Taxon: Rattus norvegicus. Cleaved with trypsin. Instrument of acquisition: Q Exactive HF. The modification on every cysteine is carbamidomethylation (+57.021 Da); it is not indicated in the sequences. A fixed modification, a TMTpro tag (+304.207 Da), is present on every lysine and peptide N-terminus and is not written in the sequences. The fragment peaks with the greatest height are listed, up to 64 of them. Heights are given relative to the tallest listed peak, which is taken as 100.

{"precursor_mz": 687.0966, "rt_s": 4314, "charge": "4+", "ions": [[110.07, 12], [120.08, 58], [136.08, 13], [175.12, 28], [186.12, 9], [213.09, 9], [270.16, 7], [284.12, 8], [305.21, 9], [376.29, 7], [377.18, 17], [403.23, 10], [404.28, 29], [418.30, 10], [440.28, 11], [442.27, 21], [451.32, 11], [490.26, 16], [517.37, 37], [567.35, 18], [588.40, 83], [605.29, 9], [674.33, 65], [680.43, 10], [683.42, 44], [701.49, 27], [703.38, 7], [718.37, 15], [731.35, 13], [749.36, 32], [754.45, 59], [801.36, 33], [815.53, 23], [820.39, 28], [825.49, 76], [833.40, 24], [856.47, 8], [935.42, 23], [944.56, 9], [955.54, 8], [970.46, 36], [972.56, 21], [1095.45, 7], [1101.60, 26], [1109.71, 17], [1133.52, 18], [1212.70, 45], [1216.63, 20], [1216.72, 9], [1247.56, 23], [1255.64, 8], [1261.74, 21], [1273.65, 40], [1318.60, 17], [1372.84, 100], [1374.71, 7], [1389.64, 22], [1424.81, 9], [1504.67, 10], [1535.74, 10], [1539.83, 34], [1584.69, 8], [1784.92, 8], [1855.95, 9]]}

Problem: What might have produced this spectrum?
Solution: VIAINVDDPDAANYHDISDVER
Estimated probability: 99%

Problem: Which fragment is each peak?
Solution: imm H = 110.07, imm Y = 136.08, y1 = 175.12, internal PDA = 284.12, cleaved tag = 305.21, a1 = 376.29, y3 = 403.23, b1 = 404.28, b2 = 517.37, b3 = 588.40, y5 = 605.29, b4 = 701.49, y6 = 718.37, y14 2+ = 801.36, b5 = 815.53, y7 = 833.40, y8 = 970.46, y9 = 1133.52, y10 = 1247.56, y11 = 1318.60, y12 = 1389.64, y13 = 1504.67, y14-NH3 = 1584.69

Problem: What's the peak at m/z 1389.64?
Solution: At m/z 1389.64: y12, corresponding to the last 12 residues (AANYHDISDVER), charge 1+.

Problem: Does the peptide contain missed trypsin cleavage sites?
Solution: No.